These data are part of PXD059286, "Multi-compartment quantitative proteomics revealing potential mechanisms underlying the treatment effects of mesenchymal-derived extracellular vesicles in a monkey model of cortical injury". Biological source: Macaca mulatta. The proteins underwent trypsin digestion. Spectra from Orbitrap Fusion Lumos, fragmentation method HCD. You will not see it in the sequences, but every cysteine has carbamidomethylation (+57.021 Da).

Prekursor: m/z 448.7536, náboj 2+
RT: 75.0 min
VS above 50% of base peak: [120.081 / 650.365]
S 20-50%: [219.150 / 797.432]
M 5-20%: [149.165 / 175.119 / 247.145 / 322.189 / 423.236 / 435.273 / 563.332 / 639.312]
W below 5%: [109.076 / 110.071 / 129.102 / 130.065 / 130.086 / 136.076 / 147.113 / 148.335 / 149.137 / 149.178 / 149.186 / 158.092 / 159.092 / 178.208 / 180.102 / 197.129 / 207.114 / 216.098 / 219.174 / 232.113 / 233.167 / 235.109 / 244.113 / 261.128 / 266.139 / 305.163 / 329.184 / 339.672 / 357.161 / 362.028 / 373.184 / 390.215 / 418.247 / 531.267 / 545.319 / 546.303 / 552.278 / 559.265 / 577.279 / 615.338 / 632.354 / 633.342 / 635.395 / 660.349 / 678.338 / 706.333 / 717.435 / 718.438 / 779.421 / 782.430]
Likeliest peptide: VFSQLFR
Assignment confidence: very high, 99%
Precursor error: +1.2 ppm
Annotation: y5 = 650.365, F immonium = 120.081, a2 = 219.150, y6 = 797.432, b2 = 247.145, y1 = 175.119, y3 = 435.273, y4 = 563.332, y2 = 322.189, internal-SQ = 216.098, y2-NH3 = 305.163, y5-NH3 = 633.342, y6-H2O = 779.421, y6-H2O++ = 390.215, internal-SQL = 329.184, y4-NH3 = 546.303, y3-NH3 = 418.247, internal-FS-CO = 207.114, internal-FS = 235.109, y5-H2O = 632.354, y1-NH3 = 158.092, y4-H2O = 545.319